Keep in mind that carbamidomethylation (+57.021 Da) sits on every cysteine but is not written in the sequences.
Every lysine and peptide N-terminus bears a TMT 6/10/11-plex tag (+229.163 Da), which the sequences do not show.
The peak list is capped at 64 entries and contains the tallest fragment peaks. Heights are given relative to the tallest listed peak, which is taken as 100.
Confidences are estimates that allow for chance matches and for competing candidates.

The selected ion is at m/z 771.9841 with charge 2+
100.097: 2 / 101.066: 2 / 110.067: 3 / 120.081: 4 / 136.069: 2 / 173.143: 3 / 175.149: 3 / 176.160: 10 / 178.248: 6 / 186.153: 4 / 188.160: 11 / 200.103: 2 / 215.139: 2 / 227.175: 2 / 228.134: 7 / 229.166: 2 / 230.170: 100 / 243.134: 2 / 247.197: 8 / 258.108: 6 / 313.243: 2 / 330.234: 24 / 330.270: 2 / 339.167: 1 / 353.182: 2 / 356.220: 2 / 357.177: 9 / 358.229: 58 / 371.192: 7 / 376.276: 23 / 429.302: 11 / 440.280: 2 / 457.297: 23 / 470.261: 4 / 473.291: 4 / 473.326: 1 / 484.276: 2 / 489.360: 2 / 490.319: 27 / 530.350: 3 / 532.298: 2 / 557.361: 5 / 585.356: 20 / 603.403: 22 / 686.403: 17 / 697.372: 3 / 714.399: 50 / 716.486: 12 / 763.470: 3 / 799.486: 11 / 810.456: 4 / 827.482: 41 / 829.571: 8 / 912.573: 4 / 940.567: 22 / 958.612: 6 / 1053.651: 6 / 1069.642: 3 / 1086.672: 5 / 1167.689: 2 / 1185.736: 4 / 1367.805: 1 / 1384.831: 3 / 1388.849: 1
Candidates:
1. QVQELIINK [0.99]
Modifications: only the fixed ones
Calculated mass: 1541.9547 Da
Matched intensity: 87%
Backbone bonds with an ion: 8 of 8
Protein's organism: Homo sapiens
Residues whose order the peaks leave open: none
Assigned peaks:
  215.139 EL-CO internal
  227.175 LI internal
  228.134 VQ internal
  230.170 whole tag
  243.134 EL internal
  258.108 QE internal
  330.234 a_1
  339.167 VQE-H2O internal
  353.182 QEL-H2O internal
  356.220 ELI internal
  357.177 VQE internal
  358.229 b_1
  371.192 QEL internal
  376.276 y_1
  429.302 a_2
  457.297 b_2
  470.261 VQEL internal
  473.291 y_2-NH3
  484.276 QELI internal
  490.319 y_2
  557.361 a_3
  585.356 b_3
  603.403 y_3
  686.403 a_4
  697.372 b_4-NH3
  714.399 b_4
  716.486 y_4
  763.470 p-NH3++
  799.486 a_5
  810.456 b_5-NH3
  827.482 b_5
  829.571 y_5
  912.573 a_6
  940.567 b_6
  958.612 y_6
  1053.651 b_7
  1069.642 y_7-NH3
  1086.672 y_7
  1167.689 b_8
  1185.736 y_8

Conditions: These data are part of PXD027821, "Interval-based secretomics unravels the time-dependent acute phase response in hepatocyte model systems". In terms of species, the sample is from Homo sapiens. Conditions of this sample: material: secretome (cell culture supernatant). Digested with trypsin. Analysis was carried out on Q Exactive.